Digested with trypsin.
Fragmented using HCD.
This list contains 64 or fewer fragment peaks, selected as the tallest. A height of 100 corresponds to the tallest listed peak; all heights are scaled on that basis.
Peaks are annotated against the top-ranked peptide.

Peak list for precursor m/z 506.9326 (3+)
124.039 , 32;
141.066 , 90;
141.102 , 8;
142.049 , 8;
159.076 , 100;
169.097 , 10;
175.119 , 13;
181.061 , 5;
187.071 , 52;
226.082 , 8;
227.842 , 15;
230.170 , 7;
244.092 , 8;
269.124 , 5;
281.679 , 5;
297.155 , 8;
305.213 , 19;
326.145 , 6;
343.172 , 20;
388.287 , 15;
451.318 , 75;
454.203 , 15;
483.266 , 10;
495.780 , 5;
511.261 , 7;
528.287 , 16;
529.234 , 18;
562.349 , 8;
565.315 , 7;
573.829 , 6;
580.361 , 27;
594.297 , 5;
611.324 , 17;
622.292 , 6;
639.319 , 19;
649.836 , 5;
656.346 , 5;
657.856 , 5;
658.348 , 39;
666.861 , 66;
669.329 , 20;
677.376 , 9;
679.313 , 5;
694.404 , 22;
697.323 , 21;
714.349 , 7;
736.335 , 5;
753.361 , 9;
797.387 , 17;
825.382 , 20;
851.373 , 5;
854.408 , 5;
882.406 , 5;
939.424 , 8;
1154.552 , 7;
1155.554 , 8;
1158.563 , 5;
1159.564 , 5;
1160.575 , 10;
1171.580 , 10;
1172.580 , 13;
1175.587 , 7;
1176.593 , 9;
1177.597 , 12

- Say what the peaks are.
  y1 +K(+304.21) 451.318
y2 +E 580.361
y3 +N 694.404
y6^2 +PAQ 495.780
y7^2 +R 573.829
y9^2 +GE 666.861
b2 +GE 187.071
b3 +G 244.092
b5 +ER 529.234
b7 +PA 697.323
b8 +Q 825.382
b9 +N 939.424
y2-18 562.349
y2-18^2 281.679
y3-17 677.376
y7-17^2 565.315
y9-18^2 657.856
y9-17^2 658.348
b3-18 226.082
b7-18 679.313
a2 159.076
a7 669.329
a8 797.387
PA-28 internal 141.102
PA internal 169.097
PAQ internal 297.155
GER internal 343.172
cleaved tag 305.213

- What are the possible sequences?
  GEGERPAQNEK(+304.21) (prob. 99%)

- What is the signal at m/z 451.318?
  The identity of the m/z 451.318 peak is y1: the last residue (K), charge 1+.

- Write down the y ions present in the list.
  y1, y2, y3, y6, y7 and y9.

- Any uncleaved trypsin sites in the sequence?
  It has none.

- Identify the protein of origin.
  Heterogeneous nuclear ribonucleoprotein M (HNRNPM, P52272), residues 38 to 48.